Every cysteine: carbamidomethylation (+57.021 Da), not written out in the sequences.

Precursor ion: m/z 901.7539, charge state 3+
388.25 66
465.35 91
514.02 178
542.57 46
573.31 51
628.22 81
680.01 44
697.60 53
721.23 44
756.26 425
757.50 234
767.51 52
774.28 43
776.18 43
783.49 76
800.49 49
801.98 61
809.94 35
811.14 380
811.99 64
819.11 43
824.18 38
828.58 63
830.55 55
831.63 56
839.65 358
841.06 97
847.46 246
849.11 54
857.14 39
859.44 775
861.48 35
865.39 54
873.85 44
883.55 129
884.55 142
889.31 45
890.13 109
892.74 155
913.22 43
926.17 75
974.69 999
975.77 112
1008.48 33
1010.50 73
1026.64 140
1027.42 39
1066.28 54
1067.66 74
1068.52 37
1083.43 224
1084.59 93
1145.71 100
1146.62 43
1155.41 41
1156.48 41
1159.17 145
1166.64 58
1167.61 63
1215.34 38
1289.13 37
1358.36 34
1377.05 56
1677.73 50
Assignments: none made
Putative peptide: not identified
Neutral mass: 2702.240 Da

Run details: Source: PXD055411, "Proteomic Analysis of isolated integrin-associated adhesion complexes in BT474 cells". The sample derives from Homo sapiens. Spectra from LTQ FT. Fragments were measured at unit resolution, so match them within 0.5 m/z.